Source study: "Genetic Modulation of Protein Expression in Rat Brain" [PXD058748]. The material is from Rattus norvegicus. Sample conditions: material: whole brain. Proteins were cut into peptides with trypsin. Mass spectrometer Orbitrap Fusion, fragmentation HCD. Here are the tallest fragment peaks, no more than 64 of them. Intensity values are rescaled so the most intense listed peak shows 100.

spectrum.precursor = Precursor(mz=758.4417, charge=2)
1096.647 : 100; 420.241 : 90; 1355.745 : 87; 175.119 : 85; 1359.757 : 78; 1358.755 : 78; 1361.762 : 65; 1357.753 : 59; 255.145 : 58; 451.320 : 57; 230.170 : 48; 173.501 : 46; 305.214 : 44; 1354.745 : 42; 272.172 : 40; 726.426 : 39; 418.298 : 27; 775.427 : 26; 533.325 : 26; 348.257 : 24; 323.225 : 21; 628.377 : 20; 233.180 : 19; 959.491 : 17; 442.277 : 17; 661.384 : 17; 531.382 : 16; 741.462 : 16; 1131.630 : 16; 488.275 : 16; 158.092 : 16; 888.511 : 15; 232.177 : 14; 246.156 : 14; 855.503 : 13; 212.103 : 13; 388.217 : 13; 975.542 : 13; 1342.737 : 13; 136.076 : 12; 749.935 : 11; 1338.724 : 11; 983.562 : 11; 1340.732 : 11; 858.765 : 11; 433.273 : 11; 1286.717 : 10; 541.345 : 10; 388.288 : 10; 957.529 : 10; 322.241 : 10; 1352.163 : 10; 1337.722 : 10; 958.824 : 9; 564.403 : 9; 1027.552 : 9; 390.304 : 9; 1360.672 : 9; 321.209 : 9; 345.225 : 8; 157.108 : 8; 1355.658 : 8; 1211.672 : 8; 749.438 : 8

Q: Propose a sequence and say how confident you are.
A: (tmtpro)-DIQNLSVGLPR 0.99

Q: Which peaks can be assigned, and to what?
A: 1096.647 y10, 420.241 b1, 175.119 y1, 255.145 y2-NH3, 305.214 cleaved tag, 272.172 y2, 775.427 b4, 533.325 b2, 628.377 y6, 442.277 y4, 661.384 b3, 741.462 y7, 1131.630 b8, 158.092 y1-NH3, 888.511 b5, 855.503 y8, 975.542 b6, 749.935 parent-NH3^2, 983.562 y9, 541.345 y5, 957.529 b6-H2O, 157.108 y1-H2O, 749.438 parent-H2O^2